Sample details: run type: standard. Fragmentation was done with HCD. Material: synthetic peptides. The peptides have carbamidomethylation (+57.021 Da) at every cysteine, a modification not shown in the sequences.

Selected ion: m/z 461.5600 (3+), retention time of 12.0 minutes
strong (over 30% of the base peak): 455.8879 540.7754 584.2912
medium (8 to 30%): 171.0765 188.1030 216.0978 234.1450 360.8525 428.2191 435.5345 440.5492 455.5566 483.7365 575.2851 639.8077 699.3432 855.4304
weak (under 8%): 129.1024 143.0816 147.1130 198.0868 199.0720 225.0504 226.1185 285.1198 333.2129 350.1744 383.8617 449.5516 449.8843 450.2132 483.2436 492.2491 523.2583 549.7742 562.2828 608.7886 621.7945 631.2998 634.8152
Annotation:
147.11,y1
234.15,y2
333.21,y3
562.28,y5
699.34,y6
350.17,y6++
855.43,y8
428.22,y8++
492.25,y9++
540.78,y10++
360.85,y10+++
584.29,y11++
634.82,y12++
216.10,b2
129.10,y1-H2O
483.24,y9-H2O++
483.74,y9-NH3++
575.29,y11-H2O++
198.09,b2-H2O
199.07,b2-NH3
285.12,b3-H2O
188.10,a2
455.56,prec-H2O+++
455.89,prec-NH3+++
226.12,internal PQ
ID: NTSPQGVHNDVSK
ID confidence: 0.99
Modifications: none
Elemental formula: C56H91N19O22
Theoretical neutral mass: 1381.6586 Da
Precursor neutral mass: 1381.658 Da
Order not fixed by the main ion series: G6-V7, N9-D10